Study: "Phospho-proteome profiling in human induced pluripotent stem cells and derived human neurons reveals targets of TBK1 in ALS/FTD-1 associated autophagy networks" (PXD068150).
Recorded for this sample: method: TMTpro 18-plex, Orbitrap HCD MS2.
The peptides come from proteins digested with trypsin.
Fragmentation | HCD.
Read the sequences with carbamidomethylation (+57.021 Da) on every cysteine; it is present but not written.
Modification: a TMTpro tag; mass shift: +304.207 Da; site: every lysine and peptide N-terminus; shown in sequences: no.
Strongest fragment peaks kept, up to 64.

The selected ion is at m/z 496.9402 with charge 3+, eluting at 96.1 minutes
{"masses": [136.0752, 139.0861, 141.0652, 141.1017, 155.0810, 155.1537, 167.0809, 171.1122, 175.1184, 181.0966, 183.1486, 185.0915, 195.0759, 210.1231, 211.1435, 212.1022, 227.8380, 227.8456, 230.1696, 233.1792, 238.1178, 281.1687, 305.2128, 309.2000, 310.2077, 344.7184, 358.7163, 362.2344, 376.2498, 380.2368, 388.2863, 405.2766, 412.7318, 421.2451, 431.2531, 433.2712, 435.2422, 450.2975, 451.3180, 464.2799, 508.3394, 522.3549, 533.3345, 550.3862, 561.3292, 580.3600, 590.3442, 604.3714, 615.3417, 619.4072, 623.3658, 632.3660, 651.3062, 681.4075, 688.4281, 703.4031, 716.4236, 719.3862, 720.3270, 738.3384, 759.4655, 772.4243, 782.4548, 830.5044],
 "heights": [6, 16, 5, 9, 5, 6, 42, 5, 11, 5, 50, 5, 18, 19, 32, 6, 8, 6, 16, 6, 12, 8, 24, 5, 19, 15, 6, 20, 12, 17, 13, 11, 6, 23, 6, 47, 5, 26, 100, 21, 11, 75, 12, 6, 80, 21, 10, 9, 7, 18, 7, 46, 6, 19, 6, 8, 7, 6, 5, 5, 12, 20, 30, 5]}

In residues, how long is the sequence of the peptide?
It contains 9 residues.

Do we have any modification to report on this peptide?
Yes. The peptide carries the following: phosphorylation on S6.

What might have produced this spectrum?
GAQAAS(ph)PAK
Confidence: secure
Other possibilities: none in contention

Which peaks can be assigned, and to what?
451.3180 y1 | 561.3292 b3 | 522.3549 y2 | 433.2712 b2 | 632.3660 b4 | 305.2128 tag ion | 464.2799 prec-H3PO4 3+ | 362.2344 b1 | 772.4243 b6-H3PO4 | 310.2077 y3 2+ | 619.4072 y3 | 380.2368 y5-H3PO4 2+ | 344.7184 y4-H3PO4 2+ | 533.3345 a3 | 759.4655 y5-H3PO4 | 405.2766 a2 | 604.3714 a4 | 703.4031 b5 | 615.3417 b4-NH3 | 688.4281 y4-H3PO4 | 830.5044 y6-H3PO4

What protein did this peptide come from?
Tyrosine-protein phosphatase non-receptor type 1 (PTPN1, P18031), residues 381 to 389.

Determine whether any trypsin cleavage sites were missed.
No, none.

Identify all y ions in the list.
y1, y2 and y3.

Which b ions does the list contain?
b1, b2, b3, b4 and b5.